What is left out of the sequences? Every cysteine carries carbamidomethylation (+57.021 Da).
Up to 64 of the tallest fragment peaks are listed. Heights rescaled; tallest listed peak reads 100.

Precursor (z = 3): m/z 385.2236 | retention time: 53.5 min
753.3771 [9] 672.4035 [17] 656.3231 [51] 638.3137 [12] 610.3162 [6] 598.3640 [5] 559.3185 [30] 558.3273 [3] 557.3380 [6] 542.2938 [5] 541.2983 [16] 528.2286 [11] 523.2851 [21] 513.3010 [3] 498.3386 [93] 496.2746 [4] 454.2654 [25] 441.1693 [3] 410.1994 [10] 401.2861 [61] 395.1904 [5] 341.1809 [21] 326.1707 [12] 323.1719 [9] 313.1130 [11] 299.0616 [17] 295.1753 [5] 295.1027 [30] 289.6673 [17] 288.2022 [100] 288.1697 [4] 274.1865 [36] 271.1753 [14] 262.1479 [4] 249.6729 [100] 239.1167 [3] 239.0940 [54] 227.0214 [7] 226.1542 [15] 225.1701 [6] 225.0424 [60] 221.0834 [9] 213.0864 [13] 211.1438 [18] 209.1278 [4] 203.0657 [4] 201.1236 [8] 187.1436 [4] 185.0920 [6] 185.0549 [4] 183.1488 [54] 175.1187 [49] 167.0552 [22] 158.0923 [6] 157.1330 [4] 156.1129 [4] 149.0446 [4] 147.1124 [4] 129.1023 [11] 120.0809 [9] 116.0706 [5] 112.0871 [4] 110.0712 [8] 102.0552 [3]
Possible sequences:
* KPDLSDPILR - 0.99
Modified residues: none
Formula: C51H88N14O16
Explained intensity: 63%
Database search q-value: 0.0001
From protein: Cytochrome b6-f complex subunit 4 (petD, P06250)
Measured neutral mass: 1152.649 Da
Stretches of unproven order: K1-P2
Labelled peaks:
  112.0871 imm. R-17
  158.0923 y1-17
  175.1187 y1
  183.1488 internal PI-28
  185.0549 internal SD-18
  185.0920 internal PD-28
  201.1236 internal LS
  203.0657 internal SD
  209.1278 b2-17
  211.1438 internal PI
  213.0864 internal PD
  226.1542 b2
  249.6729 y4(2+)
  262.1479 b5-18(2+)
  271.1753 y2-17
  288.2022 y2
  323.1719 b3-18
  326.1707 internal PDL
  341.1809 b3
  401.2861 y3
  454.2654 b4
  498.3386 y4
  513.3010 a5
  523.2851 b5-18
  528.2286 internal PDLSD
  541.2983 b5
  638.3137 b6-18
  656.3231 b6
  753.3771 b7

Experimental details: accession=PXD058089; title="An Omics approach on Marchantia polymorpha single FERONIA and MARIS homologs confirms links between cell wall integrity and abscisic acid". In terms of species, the sample is from Marchantia polymorpha. Sample details: run type: fraction series; material: thallus with rhizoids; pooled conditions: Tak-1, Tak-2, Mpfer-1, Mpmri-1; extract: strong cation exchange fractionation; fraction: SCX fraction 8. Digestion protease: trypsin. Spectra from Q Exactive Plus, fragmentation method HCD.